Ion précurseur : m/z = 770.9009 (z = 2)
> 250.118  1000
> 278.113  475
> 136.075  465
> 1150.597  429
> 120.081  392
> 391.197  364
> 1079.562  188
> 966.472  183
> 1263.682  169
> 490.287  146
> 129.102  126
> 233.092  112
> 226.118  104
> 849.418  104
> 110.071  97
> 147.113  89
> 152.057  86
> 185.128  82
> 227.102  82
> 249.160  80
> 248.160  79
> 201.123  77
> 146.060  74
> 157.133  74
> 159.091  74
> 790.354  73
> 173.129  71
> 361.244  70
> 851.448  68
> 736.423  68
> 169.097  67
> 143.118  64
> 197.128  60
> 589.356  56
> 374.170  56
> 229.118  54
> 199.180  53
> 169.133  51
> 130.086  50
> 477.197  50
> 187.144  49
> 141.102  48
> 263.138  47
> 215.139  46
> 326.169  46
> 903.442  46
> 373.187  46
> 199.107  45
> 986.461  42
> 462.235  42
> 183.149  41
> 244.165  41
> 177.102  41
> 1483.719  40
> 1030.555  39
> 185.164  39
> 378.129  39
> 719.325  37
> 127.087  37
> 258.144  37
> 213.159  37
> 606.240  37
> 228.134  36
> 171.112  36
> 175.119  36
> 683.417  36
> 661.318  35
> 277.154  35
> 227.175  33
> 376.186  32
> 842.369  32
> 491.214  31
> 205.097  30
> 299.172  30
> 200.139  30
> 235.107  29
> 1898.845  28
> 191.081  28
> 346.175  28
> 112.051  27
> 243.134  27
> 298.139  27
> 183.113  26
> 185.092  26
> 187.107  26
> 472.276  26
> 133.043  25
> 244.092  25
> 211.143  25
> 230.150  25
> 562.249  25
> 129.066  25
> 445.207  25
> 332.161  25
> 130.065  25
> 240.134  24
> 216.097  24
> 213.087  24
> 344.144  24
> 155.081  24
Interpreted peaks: 120.081 [imm F]; 129.102 [y1-H2O]; 130.086 [y1-NH3]; 136.075 [imm Y]; 147.113 [y1]; 157.133 [IA-CO internal]; 185.128 [IA internal]; 187.144 [LT-CO internal]; 197.128 [LT-H2O internal]; 201.123 [LD-CO internal]; 215.139 [LT internal]; 229.118 [LD internal]; 230.150 [y2-H2O]; 243.134 [EL internal]; 248.160 [y2]; 249.160 [YI-CO internal]; 250.118 [a2]; 277.154 [YI internal]; 278.113 [b2]; 344.144 [LDD internal]; 361.244 [y3]; 373.187 [b3-H2O]; 374.170 [b3-NH3]; 376.186 [FVE internal]; 378.129 [DDF internal]; 391.197 [b3]; 445.207 [b4-NH3]; 462.235 [b4]; 472.276 [y4-H2O]; 477.197 [DDFV internal]; 490.287 [y4]; 491.214 [LDDF internal]; 589.356 [y5]; 736.423 [y6]; 851.448 [y7]; 966.472 [y8]; 1079.562 [y9]; 1150.597 [y10]; 1263.682 [y11]
Peptide call: NYIALDDFVELTK 99%
Mods: none | Formula: C71H109N15O23 | Monoisotopic mass: 1539.7821 Da | Matched intensity: 67% | Taxon: Mus musculus | Neutral mass: 1539.787 Da | Residues the ladder does not order: N1-Y2

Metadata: This sample is of Mus musculus origin. The study asks how deficiency of insulin-degrading enzyme (IDE) affects protein homeostasis and the unfolded protein response in pancreatic beta cells. Islets from three IDE knockout and three wild-type non-obese diabetic (NOD) mice were compared by label-free proteomics, each sample injected three times. Experimental condition: strain: NOD; material: pancreatic islets. Proteolytic enzyme: trypsin. Mass spectrometer: timsTOF. Peaks come from MaxQuant's processed lists, in which most multiply charged fragments are given as 1+.